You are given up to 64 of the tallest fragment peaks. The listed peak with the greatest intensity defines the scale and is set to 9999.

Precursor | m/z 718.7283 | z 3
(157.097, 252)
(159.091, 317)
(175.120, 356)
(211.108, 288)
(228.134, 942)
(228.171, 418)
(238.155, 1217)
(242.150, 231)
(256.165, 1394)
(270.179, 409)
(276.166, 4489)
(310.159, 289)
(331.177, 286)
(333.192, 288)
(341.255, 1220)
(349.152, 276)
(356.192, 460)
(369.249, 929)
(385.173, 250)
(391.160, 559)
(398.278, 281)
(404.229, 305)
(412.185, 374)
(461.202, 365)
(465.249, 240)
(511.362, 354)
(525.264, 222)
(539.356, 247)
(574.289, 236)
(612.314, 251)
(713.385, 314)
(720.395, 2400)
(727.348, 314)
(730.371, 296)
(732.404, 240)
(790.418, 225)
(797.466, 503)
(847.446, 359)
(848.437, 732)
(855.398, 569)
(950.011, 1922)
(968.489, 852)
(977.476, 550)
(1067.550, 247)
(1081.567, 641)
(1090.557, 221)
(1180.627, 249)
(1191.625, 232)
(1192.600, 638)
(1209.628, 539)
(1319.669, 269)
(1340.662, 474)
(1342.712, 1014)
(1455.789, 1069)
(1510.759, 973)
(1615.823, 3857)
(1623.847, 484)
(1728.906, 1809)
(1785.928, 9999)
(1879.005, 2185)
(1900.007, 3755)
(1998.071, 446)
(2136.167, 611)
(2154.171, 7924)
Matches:
1. [+27.9949]-KVLGLC[+57.0215]LSAALNRPLEDTR (65%)
2. K[+27.9949]VLGLC[+57.0215]LSAALNRPLEDTR (25%)
The fragments leave the site open.
Neutral mass: 2153.163 Da
Matched peaks for the leading candidate: 175.120 [y1], 276.166 [y2], 730.371 [y6], 1342.712 [y12], 1455.789 [y13], 1615.823 [y14], 1728.906 [y15], 1785.928 [y16], 950.011 [y17 2+], 1998.071 [y18], 157.097 [b1], 256.165 [b2], 369.249 [b3], 539.356 [b5], 270.179 [b5 2+], 1879.005 [b17], 238.155 [b2-H2O], 228.171 [a2], 341.255 [a3], 511.362 [a5], 2154.171 [precursor], 228.134 [int(LN)]

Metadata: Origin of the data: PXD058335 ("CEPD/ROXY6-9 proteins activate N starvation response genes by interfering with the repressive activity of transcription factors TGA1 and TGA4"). Sample species: Arabidopsis thaliana. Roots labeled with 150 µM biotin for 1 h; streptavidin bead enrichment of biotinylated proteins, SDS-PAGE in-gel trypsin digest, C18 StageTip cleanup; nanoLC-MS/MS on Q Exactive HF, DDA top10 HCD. Sample conditions: strain: Col-0; material: root; treatment: biotin 150 µM, 1 h; extract: streptavidin pull-down of biotinylated proteins. The proteins were cleaved with trypsin. Analysis was carried out on Q Exactive HF. Processing: isotope clusters collapsed and converted to charge 1; other peaks left as measured.